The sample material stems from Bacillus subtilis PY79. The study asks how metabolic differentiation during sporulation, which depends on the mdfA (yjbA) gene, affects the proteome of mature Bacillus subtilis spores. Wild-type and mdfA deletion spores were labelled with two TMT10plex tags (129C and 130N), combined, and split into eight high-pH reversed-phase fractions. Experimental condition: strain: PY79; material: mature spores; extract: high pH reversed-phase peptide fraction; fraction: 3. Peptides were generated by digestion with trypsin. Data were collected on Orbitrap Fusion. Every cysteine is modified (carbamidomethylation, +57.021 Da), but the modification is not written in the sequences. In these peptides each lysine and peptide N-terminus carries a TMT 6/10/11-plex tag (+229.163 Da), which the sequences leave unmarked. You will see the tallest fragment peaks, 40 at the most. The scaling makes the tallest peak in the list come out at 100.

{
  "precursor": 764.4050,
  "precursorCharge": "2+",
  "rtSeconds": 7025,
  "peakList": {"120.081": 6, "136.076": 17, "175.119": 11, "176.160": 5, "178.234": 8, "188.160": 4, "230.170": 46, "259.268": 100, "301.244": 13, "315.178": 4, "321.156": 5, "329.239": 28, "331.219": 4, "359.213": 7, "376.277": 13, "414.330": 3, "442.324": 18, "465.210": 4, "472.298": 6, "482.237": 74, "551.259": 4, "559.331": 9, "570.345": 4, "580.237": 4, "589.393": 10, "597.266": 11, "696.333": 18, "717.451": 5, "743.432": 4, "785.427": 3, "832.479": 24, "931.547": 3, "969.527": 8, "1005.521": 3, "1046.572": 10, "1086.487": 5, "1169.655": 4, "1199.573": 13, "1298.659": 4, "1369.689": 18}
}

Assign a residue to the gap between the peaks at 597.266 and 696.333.
The match is valine (V): gap 99.067, residue mass 99.068.

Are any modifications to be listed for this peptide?
Affirmative: deamidation on N7.

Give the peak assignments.
- y1 +R, 175.12
- y4 +SGY, 482.24
- y5 +N[Deamidated], 597.27
- y6 +V, 696.33
- y9 +FQD, 1086.49
- y10 +I, 1199.57
- b1 +V, 329.24
- b2 +I, 442.32
- b3 +F, 589.39
- b4 +Q, 717.45
- b5 +D, 832.48
- b6 +V, 931.55
- b7 +N[Deamidated], 1046.57
- y2-17, 321.16
- y4-17, 465.21
- y5-17, 580.24
- a1, 301.24
- a2, 414.33
- F immonium, 120.08
- Y immonium, 136.08
- whole tag, 230.17

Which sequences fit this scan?
VIFQDVN[Deamidated]SGYR (99%)

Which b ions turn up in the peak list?
b1, b2, b3, b4, b5, b6 and b7.

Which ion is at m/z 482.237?
The peak at m/z 482.237 is the ion y4, which here means the last 4 residues (SGYR), charge 1+.